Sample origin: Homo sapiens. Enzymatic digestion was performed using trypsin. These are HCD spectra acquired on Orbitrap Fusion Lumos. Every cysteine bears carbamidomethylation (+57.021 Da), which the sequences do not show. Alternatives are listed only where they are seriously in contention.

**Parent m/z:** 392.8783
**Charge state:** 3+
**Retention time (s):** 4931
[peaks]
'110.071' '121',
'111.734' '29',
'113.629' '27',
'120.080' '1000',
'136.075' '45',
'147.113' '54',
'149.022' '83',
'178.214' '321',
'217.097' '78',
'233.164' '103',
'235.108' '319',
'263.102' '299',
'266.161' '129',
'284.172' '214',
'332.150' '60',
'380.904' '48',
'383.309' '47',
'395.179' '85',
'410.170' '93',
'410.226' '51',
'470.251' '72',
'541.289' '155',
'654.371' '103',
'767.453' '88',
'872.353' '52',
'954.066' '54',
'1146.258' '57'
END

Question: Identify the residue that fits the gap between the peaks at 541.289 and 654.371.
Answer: The interval measures 113.082 and matches leucine or isoleucine (L/I), residue mass 113.084.

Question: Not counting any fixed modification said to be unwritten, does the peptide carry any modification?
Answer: No, nothing to report.

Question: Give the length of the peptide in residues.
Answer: A total of 9 residues.

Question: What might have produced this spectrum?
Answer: FDFLLAWHK (prob. 99%)

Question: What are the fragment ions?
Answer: {"Imm-H": 110.07, "Imm-F": 120.08, "y_1": 147.11, "a_2": 235.11, "b_2": 263.10, "y_2-H2O": 266.16, "y_2": 284.17, "int. AWH": 395.18, "b_3": 410.17, "y_3": 470.25, "y_4": 541.29, "y_5": 654.37, "y_6": 767.45}

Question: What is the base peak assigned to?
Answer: That's Imm-F at m/z 120.080, in other words the immonium ion of phenylalanine.

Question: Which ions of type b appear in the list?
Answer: b2 and b3.

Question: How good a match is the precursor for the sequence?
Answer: The deviation from the calculated m/z of 392.8782 is +0.3 ppm.

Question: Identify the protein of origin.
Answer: Ribonuclease P protein subunit p40 (RPP40, O75818), residues 177 to 185.